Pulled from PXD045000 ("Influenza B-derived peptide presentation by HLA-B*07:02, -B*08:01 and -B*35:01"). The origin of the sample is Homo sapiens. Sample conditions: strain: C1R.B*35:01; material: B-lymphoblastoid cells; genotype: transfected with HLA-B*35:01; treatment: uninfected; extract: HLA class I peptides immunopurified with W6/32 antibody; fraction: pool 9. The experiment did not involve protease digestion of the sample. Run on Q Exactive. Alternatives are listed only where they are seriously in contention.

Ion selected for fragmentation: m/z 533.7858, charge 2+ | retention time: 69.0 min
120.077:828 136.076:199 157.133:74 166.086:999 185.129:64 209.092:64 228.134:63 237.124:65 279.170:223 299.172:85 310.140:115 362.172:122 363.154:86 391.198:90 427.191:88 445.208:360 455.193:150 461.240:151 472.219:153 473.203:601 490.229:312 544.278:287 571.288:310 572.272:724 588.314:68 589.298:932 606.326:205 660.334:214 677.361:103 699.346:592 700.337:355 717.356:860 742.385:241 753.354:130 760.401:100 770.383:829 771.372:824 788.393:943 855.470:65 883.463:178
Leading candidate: QPTYVQALF
Certainty: high
Lower-ranked matches: -
PTMs: none
Matched intensity: 76%
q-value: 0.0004
From protein: Growth factor receptor-bound protein 2 (GRB2, P62993)
Protein positions: 157-165
Residues the ladder does not order: Q1-Y4
Ions assigned:
y_1	166.09
b_7	788.39
b_5	589.30
b_6	717.36
b_7-H2O	770.38
b_7-NH3	771.37
b_5-NH3	572.27
b_4-NH3	473.20
b_6-H2O	699.35
b_4	490.23
b_5-H2O	571.29
y_2	279.17
int PTYVQA	660.33
imm. Y	136.08
b_8-H2O	883.46
b_4-H2O	472.22
y_4-NH3	461.24
int PTY	362.17
b_3-NH3	310.14
a_7	760.40
int YVQ	391.20
a_3	299.17
int AL-CO	157.13
b_2-NH3	209.09
int AL	185.13
int VQ	228.13